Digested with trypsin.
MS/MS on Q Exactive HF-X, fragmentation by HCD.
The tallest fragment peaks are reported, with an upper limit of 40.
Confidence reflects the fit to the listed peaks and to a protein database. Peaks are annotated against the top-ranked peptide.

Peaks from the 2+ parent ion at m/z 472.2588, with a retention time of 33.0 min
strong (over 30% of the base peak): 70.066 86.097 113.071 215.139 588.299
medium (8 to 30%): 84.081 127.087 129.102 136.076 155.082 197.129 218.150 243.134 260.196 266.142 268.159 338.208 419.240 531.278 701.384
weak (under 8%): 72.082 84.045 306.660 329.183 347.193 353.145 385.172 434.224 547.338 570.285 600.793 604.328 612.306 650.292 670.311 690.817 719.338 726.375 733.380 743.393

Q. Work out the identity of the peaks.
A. 70.066 imm. P, 84.045 imm. E-H2O, 84.081 imm. K-NH3, 86.097 imm. L/I, 127.087 int GP-CO, 129.102 y1-H2O, 155.082 int GP, 215.139 a2, 218.150 y2, 243.134 b2, 266.142 y5^2+, 329.183 y3-H2O, 338.208 b3-H2O, 347.193 y3, 385.172 int PSEA, 434.224 y4, 531.278 y5, 570.285 y6-H2O, 588.299 y6, 701.384 y7

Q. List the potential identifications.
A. ELLGPSEAK (99%)

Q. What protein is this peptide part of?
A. Kinesin-like protein KIF22 (Kif22, Q3V300), residues 387 to 395.

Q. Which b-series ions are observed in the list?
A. b2.